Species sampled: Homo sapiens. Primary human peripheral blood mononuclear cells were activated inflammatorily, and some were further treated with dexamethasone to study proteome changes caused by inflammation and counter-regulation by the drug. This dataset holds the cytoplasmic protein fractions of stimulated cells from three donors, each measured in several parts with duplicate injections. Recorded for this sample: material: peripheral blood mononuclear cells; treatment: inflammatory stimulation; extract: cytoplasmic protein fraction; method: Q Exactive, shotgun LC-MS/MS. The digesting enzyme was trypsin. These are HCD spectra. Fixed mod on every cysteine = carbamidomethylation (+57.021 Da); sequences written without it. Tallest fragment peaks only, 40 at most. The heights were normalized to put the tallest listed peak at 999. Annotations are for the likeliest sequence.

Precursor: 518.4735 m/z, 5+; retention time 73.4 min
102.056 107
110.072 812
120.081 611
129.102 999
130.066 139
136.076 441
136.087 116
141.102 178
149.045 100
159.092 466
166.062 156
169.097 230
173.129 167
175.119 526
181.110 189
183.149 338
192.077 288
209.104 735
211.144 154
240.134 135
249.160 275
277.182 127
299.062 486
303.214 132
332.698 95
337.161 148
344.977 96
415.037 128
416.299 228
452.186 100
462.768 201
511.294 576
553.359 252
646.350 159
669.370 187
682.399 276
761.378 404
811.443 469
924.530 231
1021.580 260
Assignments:
* 175.119 = y1 +R
* 303.214 = y2 +K
* 416.299 = y3 +L
* 553.359 = y4 +H
* 277.182 = y4++
* 682.399 = y5 +E
* 811.443 = y6 +E
* 924.530 = y7 +L
* 462.768 = y7++
* 1021.580 = y8 +P
* 511.294 = y8++
* 209.104 = b2 +AH
* 337.161 = b3 +Q
* 452.186 = b4 +D
* 332.698 = y5-H2O++
* 181.110 = a2
* 141.102 = int. PA-CO
* 169.097 = int. PA
* 183.149 = int. PL-CO
* 211.144 = int. PL
* 102.056 = imm. E
* 110.072 = imm. H
* 120.081 = imm. F
* 159.092 = imm. W
Peptide call: AHQDKWAEKPAFGTPLEEHLKR, 99%
Modifications: none
Elemental formula: C117H178N34O33
Precursor error: +0.6 ppm
Bond coverage: 11 of 21
Taxon: Homo sapiens
Neutral mass: 2587.331 Da